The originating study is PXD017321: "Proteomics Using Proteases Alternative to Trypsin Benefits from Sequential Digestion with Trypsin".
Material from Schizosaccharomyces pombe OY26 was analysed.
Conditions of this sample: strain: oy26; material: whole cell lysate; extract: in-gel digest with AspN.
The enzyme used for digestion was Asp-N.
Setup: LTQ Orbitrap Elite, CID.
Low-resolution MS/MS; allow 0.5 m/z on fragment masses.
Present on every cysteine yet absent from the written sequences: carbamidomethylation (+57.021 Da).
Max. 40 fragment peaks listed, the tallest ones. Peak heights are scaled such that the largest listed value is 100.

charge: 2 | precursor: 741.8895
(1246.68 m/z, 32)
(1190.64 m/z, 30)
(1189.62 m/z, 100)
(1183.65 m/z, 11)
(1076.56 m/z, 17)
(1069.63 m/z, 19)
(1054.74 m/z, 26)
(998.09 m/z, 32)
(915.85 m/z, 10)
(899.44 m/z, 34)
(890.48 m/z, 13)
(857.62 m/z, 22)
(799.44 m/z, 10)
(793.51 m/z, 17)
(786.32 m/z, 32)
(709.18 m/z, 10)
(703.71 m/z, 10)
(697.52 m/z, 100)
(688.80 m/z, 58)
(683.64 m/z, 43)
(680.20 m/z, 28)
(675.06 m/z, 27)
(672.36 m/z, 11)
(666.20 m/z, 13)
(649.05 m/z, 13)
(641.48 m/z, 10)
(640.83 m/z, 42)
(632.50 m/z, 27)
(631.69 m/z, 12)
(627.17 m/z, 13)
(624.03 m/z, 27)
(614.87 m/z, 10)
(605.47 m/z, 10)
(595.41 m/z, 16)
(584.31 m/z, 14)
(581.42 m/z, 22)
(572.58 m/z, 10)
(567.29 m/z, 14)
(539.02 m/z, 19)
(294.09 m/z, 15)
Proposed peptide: DAINGLLNHQIGFA
Match probability: 99%
Mods: none
Theoretical neutral mass: 1481.7627 Da
Backbone bonds with an ion: 9 of 13
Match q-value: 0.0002
From protein: Protein hob1 (hob1, O74352)
Location: 58-71
Precursor neutral mass: 1481.764 Da
Interpreted peaks: {"294.09": "y3", "672.36": "y6", "786.32": "y7", "899.44": "y8", "1069.63": "y10", "1183.65": "y11", "649.05": "y12++", "584.31": "b6", "1076.56": "b10", "539.02": "b10++", "1189.62": "b11", "595.41": "b11++", "1246.68": "b12", "624.03": "b12++", "567.29": "b6-NH3", "793.51": "b8-H2O", "697.52": "b7 or b13++", "1190.64": "b11 13C"}